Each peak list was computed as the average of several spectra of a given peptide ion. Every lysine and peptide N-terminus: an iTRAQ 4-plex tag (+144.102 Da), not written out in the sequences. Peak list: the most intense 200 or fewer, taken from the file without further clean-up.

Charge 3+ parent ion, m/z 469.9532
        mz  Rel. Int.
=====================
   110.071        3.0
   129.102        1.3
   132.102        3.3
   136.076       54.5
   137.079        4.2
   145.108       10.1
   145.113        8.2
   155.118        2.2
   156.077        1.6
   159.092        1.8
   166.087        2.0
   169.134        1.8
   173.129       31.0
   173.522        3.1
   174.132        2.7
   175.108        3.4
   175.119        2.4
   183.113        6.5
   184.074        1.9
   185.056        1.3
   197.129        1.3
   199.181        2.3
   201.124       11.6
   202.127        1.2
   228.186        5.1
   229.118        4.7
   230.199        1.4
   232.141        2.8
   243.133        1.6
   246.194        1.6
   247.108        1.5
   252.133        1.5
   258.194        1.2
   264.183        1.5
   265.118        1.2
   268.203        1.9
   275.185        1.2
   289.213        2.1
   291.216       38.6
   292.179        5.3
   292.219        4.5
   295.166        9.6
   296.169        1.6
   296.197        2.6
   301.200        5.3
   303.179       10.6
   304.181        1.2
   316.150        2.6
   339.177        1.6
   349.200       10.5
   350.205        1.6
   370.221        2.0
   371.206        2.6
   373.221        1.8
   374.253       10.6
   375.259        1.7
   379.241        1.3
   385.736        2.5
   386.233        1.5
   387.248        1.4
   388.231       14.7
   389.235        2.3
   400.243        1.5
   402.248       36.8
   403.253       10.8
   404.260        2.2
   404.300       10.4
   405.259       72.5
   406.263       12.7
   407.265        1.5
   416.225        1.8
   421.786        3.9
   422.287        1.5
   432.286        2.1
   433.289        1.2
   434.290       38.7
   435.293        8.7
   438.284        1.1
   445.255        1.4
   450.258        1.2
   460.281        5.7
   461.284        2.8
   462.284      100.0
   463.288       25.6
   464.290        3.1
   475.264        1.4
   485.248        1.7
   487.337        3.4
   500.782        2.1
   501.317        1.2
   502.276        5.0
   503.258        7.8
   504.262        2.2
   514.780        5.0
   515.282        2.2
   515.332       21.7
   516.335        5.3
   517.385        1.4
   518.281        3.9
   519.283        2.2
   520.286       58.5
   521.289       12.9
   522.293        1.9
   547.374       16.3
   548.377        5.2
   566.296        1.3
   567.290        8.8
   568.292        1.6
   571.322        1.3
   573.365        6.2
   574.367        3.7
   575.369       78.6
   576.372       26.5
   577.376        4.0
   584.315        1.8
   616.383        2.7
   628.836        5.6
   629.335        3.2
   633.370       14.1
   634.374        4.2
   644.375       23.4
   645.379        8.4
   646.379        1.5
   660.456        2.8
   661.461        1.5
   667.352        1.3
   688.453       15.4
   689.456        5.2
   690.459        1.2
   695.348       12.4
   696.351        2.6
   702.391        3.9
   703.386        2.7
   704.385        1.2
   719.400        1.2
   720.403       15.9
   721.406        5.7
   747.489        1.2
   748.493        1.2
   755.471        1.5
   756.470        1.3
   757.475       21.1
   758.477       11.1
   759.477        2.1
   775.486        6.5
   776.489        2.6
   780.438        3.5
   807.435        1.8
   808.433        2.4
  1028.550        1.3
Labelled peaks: y1 (291.216); y2 (405.259); y3 (520.286); y4 (633.370); y5 (720.403); b1 (292.179); b2 (349.200); b3 (462.284); b4 (575.369); b5 (688.453); b6 (775.486); y2-H2O (387.248); y2-NH3 (388.231); y3-H2O (502.276); y3-NH3 (503.258); y3-NH3(2+) (252.133); y5-H2O (702.391); b6-H2O (757.475); a1 (264.183); a3 (434.290); a4 (547.374); a5 (660.456); a6 (747.489); internal LS-CO (173.129); internal LS-H2O (183.113); internal LS (201.124); internal LD (229.118); internal SLD (316.150); tag ion (145.108); internal LS-CO iso1 (174.132); internal LS iso1 (202.127); y1 iso1 (292.219); b2 iso1 (350.205); y2-NH3 iso1 (389.235); y2 iso1 (406.263); y2 iso2 (407.265); a3 iso1 (435.293); b3 iso1 (463.288); b3 iso2 (464.290); y3-NH3 iso1 (504.262); y3 iso1 (521.289); y3 iso2 (522.293); a4 iso1 (548.377); b4 iso1 (576.372); b4 iso2 (577.376); y4 iso1 (634.374); a5 iso1 (661.461); b5 iso1 (689.456); b5 iso2 (690.459); y5-H2O iso1 (703.386); y5-H2O iso2 (704.385); y5 iso1 (721.406); b6-H2O iso1 (758.477); b6-H2O iso2 (759.477); b6 iso1 (776.489)
Best candidate: FGLLLSLDNK
Reliability: 0.99
Molecular formula: C60[13C]6H110N14[15N]2O17
Calculated monoisotopic mass: 1406.8377 Da
Explained intensity: 65%
Bond coverage: 9 of 9
Order taken from the database: none

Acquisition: Biological source: Plasmodium falciparum. Fragmentation by HCD.